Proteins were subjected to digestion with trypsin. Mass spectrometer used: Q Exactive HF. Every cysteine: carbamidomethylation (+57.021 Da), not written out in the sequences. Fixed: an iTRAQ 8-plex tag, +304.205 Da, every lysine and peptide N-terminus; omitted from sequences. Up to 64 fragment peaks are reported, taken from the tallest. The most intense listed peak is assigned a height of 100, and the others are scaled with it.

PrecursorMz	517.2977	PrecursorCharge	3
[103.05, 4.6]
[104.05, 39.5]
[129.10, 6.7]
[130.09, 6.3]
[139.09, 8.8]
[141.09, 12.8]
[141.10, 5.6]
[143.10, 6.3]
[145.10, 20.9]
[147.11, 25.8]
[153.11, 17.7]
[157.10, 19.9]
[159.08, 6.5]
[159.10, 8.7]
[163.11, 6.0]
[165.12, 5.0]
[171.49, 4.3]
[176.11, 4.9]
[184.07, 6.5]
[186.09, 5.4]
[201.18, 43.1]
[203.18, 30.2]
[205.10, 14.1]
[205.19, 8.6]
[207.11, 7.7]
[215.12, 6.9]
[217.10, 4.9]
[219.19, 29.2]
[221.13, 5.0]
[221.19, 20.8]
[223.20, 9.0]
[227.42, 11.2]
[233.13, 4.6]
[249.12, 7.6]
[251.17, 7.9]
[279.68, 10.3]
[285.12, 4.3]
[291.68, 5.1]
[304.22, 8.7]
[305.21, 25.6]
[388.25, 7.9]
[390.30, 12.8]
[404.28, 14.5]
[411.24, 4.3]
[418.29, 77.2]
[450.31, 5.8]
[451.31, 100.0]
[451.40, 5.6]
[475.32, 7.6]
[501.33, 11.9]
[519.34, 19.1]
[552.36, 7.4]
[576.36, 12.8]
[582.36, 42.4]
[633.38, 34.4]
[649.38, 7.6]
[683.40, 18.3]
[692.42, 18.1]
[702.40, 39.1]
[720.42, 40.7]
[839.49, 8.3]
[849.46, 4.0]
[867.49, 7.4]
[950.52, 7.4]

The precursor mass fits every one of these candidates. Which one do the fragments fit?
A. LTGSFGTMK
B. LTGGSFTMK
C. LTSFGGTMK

Option B: LTGGSFTMK. Matched ions (b and y): 8 for A, 10 for B and 7 for C.

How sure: 0.99
Matched peaks: 451.31: y1, 582.36: y2, 291.68: y2^2, 683.40: y3, 418.29: b1, 519.34: b2, 576.36: b3, 633.38: b4, 720.42: b5, 867.49: b6, 501.33: b2-H2O, 702.40: b5-H2O, 849.46: b6-H2O, 950.52: b7-H2O, 390.30: a1, 692.42: a5, 839.49: a6, 159.08: internal TG, 221.13: internal FT-CO, 249.12: internal FT, 104.05: immonium M